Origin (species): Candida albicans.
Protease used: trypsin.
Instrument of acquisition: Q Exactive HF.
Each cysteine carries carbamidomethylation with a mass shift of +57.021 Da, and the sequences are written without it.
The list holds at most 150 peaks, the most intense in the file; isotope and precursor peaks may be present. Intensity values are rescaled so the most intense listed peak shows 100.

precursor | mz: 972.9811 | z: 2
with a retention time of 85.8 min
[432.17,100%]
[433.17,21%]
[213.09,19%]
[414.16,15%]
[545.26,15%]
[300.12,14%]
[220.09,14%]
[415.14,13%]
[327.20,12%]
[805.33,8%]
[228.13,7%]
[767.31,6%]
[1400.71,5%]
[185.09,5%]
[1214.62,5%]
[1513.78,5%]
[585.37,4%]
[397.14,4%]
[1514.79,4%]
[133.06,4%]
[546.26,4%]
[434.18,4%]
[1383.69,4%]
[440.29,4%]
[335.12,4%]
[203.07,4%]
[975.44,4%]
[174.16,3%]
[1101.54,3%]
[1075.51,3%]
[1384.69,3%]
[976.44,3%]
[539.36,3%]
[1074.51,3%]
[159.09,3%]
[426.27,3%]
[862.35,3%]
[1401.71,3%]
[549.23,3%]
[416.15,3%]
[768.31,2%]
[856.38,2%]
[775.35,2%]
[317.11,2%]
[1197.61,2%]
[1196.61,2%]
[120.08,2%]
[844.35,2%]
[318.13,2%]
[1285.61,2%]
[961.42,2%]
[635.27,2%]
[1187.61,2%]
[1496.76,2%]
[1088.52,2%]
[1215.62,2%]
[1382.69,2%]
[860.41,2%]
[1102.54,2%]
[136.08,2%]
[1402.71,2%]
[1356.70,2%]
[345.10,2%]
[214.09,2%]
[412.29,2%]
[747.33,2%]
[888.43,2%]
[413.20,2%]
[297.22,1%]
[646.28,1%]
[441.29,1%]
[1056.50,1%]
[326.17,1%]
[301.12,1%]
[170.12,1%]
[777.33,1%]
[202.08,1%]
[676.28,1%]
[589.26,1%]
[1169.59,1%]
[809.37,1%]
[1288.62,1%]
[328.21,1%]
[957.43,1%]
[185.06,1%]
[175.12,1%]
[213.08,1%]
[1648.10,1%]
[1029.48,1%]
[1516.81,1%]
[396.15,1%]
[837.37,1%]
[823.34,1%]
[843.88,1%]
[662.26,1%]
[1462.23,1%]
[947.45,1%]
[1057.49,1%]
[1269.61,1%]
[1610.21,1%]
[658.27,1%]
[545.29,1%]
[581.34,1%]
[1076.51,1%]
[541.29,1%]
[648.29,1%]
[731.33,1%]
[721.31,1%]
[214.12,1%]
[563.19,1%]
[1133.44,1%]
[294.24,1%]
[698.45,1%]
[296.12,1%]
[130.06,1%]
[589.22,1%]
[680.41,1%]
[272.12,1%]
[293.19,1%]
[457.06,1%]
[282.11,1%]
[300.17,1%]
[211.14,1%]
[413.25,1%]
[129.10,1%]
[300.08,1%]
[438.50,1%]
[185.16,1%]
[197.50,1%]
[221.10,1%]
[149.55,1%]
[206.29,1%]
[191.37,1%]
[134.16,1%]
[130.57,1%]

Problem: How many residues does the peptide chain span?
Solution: Peptide length = 18 residues.

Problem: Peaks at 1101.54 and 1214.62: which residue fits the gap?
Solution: Gap of 113.08 observed, consistent with residue mass 113.08 for leucine or isoleucine (L/I).

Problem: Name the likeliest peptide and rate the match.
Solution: LNVIVDTGSSDLWIPDSN 99%

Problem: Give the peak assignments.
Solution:
133.06  y1
220.09  y2
335.12  y3
432.17  y4
545.26  y5
731.33  y6
228.13  b2
327.20  b3
440.29  b4
539.36  b5
1101.54  b11
1214.62  b12
1400.71  b13
1513.78  b14
202.08  y2-H2O
203.07  y2-NH3
317.11  y3-H2O
414.16  y4-H2O
415.14  y4-NH3
1196.61  b12-H2O
1197.61  b12-NH3
1382.69  b13-H2O
1496.76  b14-NH3
412.29  a4
185.09  int. PD-CO
211.14  int. IP
213.09  int. PD
214.12  int. NV
282.11  int. PDS-H2O
300.12  int. PDS
300.17  int. LW
326.17  int. IPD
413.20  int. IPDS
413.25  int. LWI
426.27  int. NVIV
159.09  immonium W
214.09  int. PD M+1
221.10  y2 M+1
301.12  int. PDS M+1
328.21  b3 M+1
416.15  y4-NH3 M+1
433.17  y4 M+1
434.18  y4 M+2
441.29  b4 M+1
546.26  y5 M+1
1102.54  b11 M+1
1215.62  b12 M+1
1401.71  b13 M+1
1402.71  b13 M+2
1514.79  b14 M+1